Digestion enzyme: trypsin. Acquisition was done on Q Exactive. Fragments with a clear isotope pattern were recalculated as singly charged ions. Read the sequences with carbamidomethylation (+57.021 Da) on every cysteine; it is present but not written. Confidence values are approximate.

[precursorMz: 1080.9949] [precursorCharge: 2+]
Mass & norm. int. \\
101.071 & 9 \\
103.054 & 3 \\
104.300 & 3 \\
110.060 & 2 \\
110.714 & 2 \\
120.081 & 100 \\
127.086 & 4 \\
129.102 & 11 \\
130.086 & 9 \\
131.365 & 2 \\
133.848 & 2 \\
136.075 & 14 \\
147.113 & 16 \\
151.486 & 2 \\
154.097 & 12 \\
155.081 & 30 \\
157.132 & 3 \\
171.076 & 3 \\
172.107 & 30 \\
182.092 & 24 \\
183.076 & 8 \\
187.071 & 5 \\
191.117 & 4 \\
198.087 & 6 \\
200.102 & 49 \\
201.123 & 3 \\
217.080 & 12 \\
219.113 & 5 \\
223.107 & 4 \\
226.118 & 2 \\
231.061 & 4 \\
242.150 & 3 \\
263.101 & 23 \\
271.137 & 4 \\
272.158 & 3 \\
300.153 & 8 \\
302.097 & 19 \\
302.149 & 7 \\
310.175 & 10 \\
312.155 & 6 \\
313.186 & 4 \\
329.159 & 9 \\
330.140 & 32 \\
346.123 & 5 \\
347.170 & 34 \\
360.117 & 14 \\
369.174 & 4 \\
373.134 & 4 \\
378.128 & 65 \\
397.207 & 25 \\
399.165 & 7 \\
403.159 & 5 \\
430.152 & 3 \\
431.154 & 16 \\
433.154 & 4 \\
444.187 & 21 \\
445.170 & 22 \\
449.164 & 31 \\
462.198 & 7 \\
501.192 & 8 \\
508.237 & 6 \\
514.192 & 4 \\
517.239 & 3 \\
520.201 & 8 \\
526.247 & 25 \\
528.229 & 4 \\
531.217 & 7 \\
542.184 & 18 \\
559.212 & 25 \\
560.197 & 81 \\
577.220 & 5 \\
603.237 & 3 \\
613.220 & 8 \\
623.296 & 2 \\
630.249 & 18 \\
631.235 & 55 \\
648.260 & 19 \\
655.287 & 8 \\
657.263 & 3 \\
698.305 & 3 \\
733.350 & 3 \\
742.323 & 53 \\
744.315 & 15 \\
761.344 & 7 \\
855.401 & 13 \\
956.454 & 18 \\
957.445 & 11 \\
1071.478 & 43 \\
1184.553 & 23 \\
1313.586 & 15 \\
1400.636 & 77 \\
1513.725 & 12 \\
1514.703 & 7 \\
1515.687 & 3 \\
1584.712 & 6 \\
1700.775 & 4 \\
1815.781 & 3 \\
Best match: QAFDDAISELDTLSEESYK
ID confidence: 99%
Elemental formula: C93H141N21O38
Calculated mass: 2159.9746 Da
Precursor mass error: +0.3 ppm
Intensity explained: 80%
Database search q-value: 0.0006
Stretches of unproven order: Q1-A2, S8-E9
Annotation:
m/z 101.071: a1
m/z 120.081: imm. F
m/z 129.102: y1-H2O
m/z 130.086: y1-NH3
m/z 136.075: imm. Y
m/z 147.113: y1
m/z 172.107: a2
m/z 182.092: b2-H2O
m/z 183.076: b2-NH3
m/z 187.071: internal DA
m/z 191.117: internal AF-CO
m/z 200.102: b2
m/z 201.123: internal IS
m/z 217.080: internal SE
m/z 219.113: internal AF
m/z 231.061: internal DD
m/z 263.101: internal FD
m/z 272.158: internal AIS
m/z 300.153: internal DAI
m/z 302.097: internal DDA
m/z 310.175: y2
m/z 329.159: b3-H2O
m/z 330.140: b3-NH3
m/z 346.123: internal SEE
m/z 347.170: b3
m/z 378.128: internal FDD
m/z 397.207: y3
m/z 433.154: internal SEES
m/z 444.187: b4-H2O
m/z 445.170: b4-NH3
m/z 449.164: internal AFDD
m/z 462.198: b4
m/z 508.237: y4-H2O
m/z 526.247: y4
m/z 559.212: b5-H2O
m/z 560.197: b5-NH3
m/z 577.220: b5
m/z 630.249: b6-H2O
m/z 631.235: b6-NH3
m/z 648.260: b6
m/z 655.287: y5
m/z 733.350: a7
m/z 742.323: y6
m/z 744.315: b7-NH3
m/z 761.344: b7
m/z 855.401: y7
m/z 956.454: y8
m/z 1071.478: y9
m/z 1184.553: y10
m/z 1400.636: y12
m/z 1513.725: y13